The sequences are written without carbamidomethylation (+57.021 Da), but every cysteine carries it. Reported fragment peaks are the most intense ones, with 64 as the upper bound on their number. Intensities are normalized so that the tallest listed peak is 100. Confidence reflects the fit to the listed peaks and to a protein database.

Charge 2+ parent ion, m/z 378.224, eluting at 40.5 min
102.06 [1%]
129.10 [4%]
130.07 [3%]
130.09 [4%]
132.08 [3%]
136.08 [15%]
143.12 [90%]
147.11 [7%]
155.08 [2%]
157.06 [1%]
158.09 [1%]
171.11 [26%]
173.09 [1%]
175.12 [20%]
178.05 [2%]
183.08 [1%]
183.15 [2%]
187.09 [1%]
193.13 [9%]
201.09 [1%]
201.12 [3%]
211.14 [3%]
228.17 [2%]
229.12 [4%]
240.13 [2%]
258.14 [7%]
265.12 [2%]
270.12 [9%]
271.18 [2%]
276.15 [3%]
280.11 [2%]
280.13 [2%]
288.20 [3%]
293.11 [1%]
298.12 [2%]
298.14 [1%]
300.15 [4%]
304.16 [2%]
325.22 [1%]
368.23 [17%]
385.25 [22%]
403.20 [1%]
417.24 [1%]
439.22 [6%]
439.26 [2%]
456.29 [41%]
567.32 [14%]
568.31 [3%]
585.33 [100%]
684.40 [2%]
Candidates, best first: {"AVEAPLR": 0.99}
Chemical formula: C33H58N10O10
Backbone bonds with an ion: 6 of 6
Neutral mass: 754.433 Da
Residues whose order the peaks leave open: none
Peak assignments:
y1+: 175.12
y2+: 288.20
y3+: 385.25
y4+: 456.29
y5+: 585.33
y6+: 684.40
b2+: 171.11
b3+: 300.15
y1-NH3+: 158.09
y2-NH3+: 271.18
y3-NH3+: 368.23
y4-NH3+: 439.26
y5-H2O+: 567.32
y5-NH3+: 568.31
a2+: 143.12
EA-CO internal: 173.09
EA-H2O internal: 183.08
PL-CO internal: 183.15
EA internal: 201.09
VE-CO internal: 201.12
PL internal: 211.14
VE internal: 229.12
EAP-H2O internal: 280.13
EAP internal: 298.14
imm E: 102.06

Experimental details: Enzyme used for proteolysis: trypsin. The spectra were recorded on Q Exactive HF.